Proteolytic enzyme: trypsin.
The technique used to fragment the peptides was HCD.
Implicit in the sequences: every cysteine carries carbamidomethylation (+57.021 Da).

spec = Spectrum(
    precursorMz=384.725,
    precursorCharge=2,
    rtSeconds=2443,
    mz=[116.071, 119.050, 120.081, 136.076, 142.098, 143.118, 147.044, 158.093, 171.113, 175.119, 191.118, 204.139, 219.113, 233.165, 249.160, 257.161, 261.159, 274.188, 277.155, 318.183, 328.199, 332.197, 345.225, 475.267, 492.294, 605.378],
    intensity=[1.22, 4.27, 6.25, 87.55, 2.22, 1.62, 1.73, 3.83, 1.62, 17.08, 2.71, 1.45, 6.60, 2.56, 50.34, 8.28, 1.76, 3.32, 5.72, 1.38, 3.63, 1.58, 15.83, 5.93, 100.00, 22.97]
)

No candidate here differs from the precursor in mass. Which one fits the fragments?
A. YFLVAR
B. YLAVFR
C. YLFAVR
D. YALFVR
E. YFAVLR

C, YLFAVR.

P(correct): 0.99
Interpreted peaks: y4 = 492.294, immonium Y = 136.076, a2 = 249.160, y5 = 605.378, y1 = 175.119, y3 = 345.225, y2-NH3 = 257.161, FA internal = 219.113, immonium F = 120.081, y4-NH3 = 475.267, b2 = 277.155, y1-NH3 = 158.093, y3-NH3 = 328.199, y2 = 274.188, FA-CO internal = 191.118, LF-CO internal = 233.165, LF internal = 261.159, AV internal = 171.113, AV-CO internal = 143.118, LFA internal = 332.197, FAV internal = 318.183